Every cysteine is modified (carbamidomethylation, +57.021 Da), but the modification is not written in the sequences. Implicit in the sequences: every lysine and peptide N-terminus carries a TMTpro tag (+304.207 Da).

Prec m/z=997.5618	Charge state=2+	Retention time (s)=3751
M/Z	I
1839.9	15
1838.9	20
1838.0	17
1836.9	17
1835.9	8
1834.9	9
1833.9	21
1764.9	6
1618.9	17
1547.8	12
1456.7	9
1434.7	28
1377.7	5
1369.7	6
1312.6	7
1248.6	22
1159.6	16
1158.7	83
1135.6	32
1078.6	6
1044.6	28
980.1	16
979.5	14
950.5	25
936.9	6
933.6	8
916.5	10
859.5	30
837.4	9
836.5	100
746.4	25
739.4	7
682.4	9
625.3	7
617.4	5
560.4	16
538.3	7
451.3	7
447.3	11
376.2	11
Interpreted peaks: 836.5 [y6], 1158.7 [b9], 1135.6 [y9], 859.5 [b6], 1434.7 [y12], 1044.6 [b8], 950.5 [y7], 746.4 [b5], 1248.6 [y10], 1618.9 [y14], 560.4 [b3], 1159.6 [b9 isotope], 1547.8 [y13], 447.3 [b2], 376.2 [b1], 916.5 [b7], 682.4 [y4], 837.4 [y6 isotope], 1456.7 [b13], 933.6 [y7-NH3], 538.3 [y2], 451.3 [y1], 1312.6 [b11], 739.4 [y5], 625.3 [y3], 1078.6 [y8], 1369.7 [b12], 1377.7 [y11], 617.4 [b4]
Rank 1: AALGELGQNPGGSSK
Certainty: 99%
Modified residues: only the fixed ones; Calculated mass: 1993.1089 Da; From protein: HTH cro/C1-type domain-containing protein (KY5_4912, A0A291QDP2); Position in protein: 108-122; Species: Streptomyces formicae

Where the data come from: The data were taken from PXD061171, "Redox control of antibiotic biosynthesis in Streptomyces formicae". Sample species: Streptomyces formicae. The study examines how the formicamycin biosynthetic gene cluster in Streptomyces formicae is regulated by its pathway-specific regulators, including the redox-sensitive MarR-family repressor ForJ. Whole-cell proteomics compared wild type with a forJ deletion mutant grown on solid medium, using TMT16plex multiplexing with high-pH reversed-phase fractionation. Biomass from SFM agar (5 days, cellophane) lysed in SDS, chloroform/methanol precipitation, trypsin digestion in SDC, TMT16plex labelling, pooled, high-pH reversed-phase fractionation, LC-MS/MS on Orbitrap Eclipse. Conditions of this sample: material: whole-cell biomass; medium: SFM agar; time: 5 days growth. The protein sample was treated with trypsin for digestion. Mass spectrometer: Orbitrap Eclipse. Fragmentation method: CID. Fragment m/z values are accurate only to about 0.5.